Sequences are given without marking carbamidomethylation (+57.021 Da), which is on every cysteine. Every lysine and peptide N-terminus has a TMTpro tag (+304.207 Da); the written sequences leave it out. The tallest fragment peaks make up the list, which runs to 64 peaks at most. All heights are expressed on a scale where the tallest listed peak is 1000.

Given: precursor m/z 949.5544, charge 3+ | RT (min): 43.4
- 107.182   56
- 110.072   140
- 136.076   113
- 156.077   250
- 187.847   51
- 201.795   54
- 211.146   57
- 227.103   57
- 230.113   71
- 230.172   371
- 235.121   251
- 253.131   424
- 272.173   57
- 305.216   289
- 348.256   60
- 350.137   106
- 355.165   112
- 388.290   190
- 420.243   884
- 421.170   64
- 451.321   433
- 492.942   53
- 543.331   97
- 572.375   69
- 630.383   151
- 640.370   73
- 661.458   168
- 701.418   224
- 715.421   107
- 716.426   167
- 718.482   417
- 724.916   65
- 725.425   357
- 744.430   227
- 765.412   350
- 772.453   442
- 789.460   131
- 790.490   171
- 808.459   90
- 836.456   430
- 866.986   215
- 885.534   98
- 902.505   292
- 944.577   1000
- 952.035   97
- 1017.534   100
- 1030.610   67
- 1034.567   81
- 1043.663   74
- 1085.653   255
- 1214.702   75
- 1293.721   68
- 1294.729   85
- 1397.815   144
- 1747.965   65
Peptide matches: {"DPLNWSKPGEAVPEGPLK": 0.99}
Mods: only the fixed ones
Formula: C112[13C]21H211N25[15N]6O36
Error: +8.9 ppm
Intensity explained: 50%
Cleavages seen: 11 of 17
Protein: Elongator complex protein 5 (Elp5, Q99L85)
Taxon: Mus musculus
Fragment assignments:
y(6) 944.577
b(1) 420.243
y(1) 451.321
y(4) 718.482
b(7)(2+) 725.425
b(11)(2+) 902.505
intact tag 305.216
b(4) 744.430
b(10)(2+) 866.986
y(3) 661.458
b(7)-H2O(2+) 716.426
b(3) 630.383
y(11) 1397.815
internal PGEA 355.165
b(6) 1017.534
b(12)(2+) 952.035
y(7) 1043.663
internal PLNWSK 1030.610
internal PL 211.146
internal PE 227.103

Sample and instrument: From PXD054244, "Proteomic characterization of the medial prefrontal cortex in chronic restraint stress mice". The biological material was derived from Mus musculus. Conditions of this sample: material: medial prefrontal cortex. The proteins were cleaved with trypsin. Spectra were acquired on Orbitrap Fusion Lumos.